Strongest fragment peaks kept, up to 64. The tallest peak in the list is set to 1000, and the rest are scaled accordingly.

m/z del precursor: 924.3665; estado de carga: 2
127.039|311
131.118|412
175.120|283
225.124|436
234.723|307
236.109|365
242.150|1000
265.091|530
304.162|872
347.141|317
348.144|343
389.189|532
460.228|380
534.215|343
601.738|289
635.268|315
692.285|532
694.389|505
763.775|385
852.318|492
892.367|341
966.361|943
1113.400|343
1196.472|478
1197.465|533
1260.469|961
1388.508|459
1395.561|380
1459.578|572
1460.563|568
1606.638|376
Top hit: LQM[+15.9949]AQFM[+15.9949]NC[+57.0215]GTDDER (prob. 0.99)
Mods: oxidation on M3, oxidation on M7 and carbamidomethylation on C9; Formula: C72H114N22O29S3; Matched intensity: 68%; Cleavages seen: 12 of 14; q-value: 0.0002; Protein: 1,3-beta-glucanosyltransferase (AO090701000389, Q2U8L0); Protein positions: 207-221; Protein's organism: Aspergillus oryzae; Stretches of unproven order: L1-Q2
Peak identities: 175.12: y1 | 304.16: y2 | 534.22: y4 | 635.27: y5 | 692.29: y6 | 852.32: y7 | 966.36: y8 | 1113.40: y9 | 1260.47: y10 | 1388.51: y11 | 1459.58: y12 | 242.15: b2 | 389.19: b3 | 460.23: b4 | 1395.56: y12-CH4SO | 225.12: b2-NH3 | 1196.47: b10-NH3 | 347.14: int. QM[+15.9949]A | 1197.47: b10-NH3 isotope

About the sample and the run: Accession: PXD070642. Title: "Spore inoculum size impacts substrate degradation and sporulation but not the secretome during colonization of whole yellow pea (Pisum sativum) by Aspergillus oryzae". The study's record names Lathyrus oleraceus and Aspergillus oryzae RIB40. Conditions of this sample: material: aqueous extract of colonized pea; time: 7 days; medium: whole yellow pea (solid-state fermentation). Proteolytic enzyme: trypsin. The instrument was Orbitrap Exploris 480.